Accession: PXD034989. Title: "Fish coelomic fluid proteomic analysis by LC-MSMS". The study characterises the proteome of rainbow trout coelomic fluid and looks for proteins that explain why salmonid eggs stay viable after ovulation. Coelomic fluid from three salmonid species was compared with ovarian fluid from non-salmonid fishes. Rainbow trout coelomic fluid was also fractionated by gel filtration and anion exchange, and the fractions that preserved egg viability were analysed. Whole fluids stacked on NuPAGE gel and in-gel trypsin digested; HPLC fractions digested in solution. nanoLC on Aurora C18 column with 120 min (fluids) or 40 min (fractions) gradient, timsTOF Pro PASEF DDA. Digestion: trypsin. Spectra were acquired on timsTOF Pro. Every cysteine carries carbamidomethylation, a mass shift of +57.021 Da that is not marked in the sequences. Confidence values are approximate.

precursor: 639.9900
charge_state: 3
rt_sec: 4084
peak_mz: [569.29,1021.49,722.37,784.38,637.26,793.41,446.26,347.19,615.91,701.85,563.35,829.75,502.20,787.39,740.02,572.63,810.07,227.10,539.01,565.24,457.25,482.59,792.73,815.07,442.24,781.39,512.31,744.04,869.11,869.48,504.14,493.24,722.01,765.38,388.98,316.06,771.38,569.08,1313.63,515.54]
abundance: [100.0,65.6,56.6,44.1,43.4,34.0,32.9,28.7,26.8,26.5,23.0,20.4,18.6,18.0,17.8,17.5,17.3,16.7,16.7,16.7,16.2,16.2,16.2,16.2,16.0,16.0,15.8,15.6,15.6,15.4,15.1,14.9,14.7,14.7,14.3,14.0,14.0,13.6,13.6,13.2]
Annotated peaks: {"y3 +AEK": 347.19, "y4 +V": 446.26, "y6 +FE": 722.37, "y7 +A": 793.41, "y9 +NN": 1021.49, "b5": 569.29, "b7 +TN": 784.38, "b2-NH3": 227.10}
Peptide: KDDPLTNLNNAFEVAEK (85%); alternatively KDDPITNLNNAFEVAEK (5%)
Mass alone cannot separate the I and L versions.
Modified residues: none; Mass error: +0.1 ppm; Share of listed intensity explained: 40%; Bond coverage: 7 of 16; Observed mass: 1916.948 Da; Order taken from the database: K1-L5, T6-N7, F12-E13, A15-K17